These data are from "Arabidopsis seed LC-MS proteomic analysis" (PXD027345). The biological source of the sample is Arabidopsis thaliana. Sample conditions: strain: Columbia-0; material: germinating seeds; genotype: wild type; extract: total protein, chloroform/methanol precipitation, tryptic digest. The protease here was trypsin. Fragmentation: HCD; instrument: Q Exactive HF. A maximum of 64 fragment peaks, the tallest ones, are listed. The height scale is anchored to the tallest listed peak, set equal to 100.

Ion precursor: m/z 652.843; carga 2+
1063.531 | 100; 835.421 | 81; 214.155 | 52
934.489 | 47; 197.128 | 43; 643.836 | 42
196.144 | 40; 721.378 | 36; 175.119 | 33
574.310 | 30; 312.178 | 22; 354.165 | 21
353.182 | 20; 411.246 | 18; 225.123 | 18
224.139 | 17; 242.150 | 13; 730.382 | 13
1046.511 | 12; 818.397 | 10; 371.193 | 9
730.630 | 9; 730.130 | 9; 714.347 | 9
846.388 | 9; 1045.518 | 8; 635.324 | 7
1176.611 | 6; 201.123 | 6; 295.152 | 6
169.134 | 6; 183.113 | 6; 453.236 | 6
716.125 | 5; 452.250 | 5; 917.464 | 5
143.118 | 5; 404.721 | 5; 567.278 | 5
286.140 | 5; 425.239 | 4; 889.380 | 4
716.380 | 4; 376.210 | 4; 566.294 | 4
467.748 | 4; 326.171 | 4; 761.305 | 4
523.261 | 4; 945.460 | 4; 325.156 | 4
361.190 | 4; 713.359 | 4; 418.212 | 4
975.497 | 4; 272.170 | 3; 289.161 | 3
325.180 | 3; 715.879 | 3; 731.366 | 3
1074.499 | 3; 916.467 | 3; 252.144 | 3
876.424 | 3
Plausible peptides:
1. QIEVNFYVHR (99%)
Molecular formula: C60H89N17O16; Monoisotopic mass: 1303.6673 Da; Intensity explained: 75%; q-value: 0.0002; Measured neutral mass: 1303.671 Da; Stretches of unproven order: none
Identified fragments: 175.119: y1 | 312.178: y2 | 411.246: y3 | 574.310: y4 | 721.378: y5 | 361.190: y5^2 | 835.421: y6 | 418.212: y6^2 | 934.489: y7 | 467.748: y7^2 | 1063.531: y8 | 1176.611: y9 | 242.150: b2 | 371.193: b3 | 731.366: b6 | 295.152: y2-NH3 | 818.397: y6-NH3 | 917.464: y7-NH3 | 1045.518: y8-H2O | 1046.511: y8-NH3 | 523.261: y8-H2O^2 | 224.139: b2-H2O | 225.123: b2-NH3 | 353.182: b3-H2O | 354.165: b3-NH3 | 452.250: b4-H2O | 453.236: b4-NH3 | 566.294: b5-H2O | 567.278: b5-NH3 | 713.359: b6-H2O | 714.347: b6-NH3 | 876.424: b7-H2O | 975.497: b8-H2O | 214.155: a2 | 643.836: precursor-H2O^2